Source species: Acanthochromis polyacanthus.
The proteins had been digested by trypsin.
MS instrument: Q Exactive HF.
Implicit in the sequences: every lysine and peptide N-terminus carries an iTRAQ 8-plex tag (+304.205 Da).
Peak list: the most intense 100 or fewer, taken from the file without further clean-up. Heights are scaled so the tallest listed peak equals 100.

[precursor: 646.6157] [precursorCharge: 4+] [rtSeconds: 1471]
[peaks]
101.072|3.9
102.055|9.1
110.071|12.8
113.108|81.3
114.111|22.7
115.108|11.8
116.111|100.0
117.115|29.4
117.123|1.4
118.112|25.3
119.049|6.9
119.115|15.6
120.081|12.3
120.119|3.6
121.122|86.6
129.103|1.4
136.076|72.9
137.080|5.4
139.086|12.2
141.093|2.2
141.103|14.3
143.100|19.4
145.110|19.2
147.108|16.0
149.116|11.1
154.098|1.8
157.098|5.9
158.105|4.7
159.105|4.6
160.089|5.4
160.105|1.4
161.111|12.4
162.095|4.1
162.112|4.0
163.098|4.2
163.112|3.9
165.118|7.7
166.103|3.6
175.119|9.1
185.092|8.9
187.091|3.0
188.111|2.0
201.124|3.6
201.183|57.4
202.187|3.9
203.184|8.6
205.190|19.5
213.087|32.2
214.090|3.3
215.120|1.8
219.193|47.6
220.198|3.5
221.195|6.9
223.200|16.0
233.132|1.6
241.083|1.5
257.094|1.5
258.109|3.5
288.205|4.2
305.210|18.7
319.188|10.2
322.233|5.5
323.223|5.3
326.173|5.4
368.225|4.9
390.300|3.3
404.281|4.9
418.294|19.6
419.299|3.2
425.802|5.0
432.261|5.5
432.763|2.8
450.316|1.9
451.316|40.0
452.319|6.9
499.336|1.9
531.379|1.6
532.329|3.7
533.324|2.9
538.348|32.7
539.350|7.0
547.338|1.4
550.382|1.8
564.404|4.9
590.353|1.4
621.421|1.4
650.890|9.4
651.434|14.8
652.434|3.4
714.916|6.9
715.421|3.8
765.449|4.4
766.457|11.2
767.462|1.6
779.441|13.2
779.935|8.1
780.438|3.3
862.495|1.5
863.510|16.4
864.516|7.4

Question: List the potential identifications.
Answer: {"LKFTSDQEYPDLSK": "secure"}

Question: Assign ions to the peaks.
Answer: y1 451.316; y2 538.348; y3 651.434; y4 766.457; y5 863.510; y5++ 432.261; b1 418.294; b2++ 425.802; b3++ 499.336; b6++ 650.890; b7++ 714.916; b8++ 779.441; a1 390.300; int PDL 326.173; Imm-Q 101.072; Imm-E 102.055; Imm-Y 136.076; cleaved tag 305.210; reporter 113.108; reporter 114.111; reporter 115.108; reporter 116.111; reporter 117.115; reporter 118.112; reporter 119.115; reporter 120.119; reporter 121.122; Imm-Y isotope 137.080; b1 isotope 419.299; y5++ isotope 432.763; y1 isotope 452.319; y2 isotope 539.350; y3 isotope 652.434; b7++ isotope 715.421; y4 isotope 767.462; y5 isotope 864.516